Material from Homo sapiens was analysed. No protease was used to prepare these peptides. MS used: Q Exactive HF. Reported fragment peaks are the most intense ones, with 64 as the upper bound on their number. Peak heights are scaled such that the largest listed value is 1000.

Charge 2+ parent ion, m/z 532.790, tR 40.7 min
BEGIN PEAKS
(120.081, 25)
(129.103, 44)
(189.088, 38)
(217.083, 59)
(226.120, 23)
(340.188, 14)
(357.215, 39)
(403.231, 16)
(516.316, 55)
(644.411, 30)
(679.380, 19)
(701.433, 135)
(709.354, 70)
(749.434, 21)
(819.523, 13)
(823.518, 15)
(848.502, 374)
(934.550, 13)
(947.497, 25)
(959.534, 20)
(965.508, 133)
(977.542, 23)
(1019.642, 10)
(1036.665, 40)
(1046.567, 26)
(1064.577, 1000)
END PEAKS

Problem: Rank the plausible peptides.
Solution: SEFGKLERV 99%

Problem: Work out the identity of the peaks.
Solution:
immonium F 120.081
a2 189.088
b2 217.083
y3 403.231
y4 516.316
y5 644.411
y6 701.433
y7 848.502
b8 947.497
y8-H2O 959.534
y8 977.542
p 1064.577

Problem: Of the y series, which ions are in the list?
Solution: y3, y4, y5, y6, y7 and y8.